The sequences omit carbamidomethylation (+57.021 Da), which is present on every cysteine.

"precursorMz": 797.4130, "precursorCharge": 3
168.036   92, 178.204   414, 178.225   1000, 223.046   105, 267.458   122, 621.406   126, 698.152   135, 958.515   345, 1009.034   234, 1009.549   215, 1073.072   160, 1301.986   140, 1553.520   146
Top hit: NMQTPDIQLVHHSAIQK(+114.04)STK
Reliability: 50%
Could also be: NMQTPDIQLVHHSAIQKSTK(+114.04) - 10%
Positional isomers that this scan does not fully resolve.
Ions assigned, taking the likeliest candidate:
- 958.52: y16++
- 1009.03: y17++
- 1073.07: y18++

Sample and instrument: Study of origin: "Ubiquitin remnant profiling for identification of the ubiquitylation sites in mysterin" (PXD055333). Organism: Homo sapiens. Sample conditions: strain: HEK293T; material: cells; extract: K-ε-GG ubiquitin remnant peptide enrichment. Proteolysis was carried out with trypsin. Note that the data were acquired on Orbitrap Fusion Lumos with HCD fragmentation.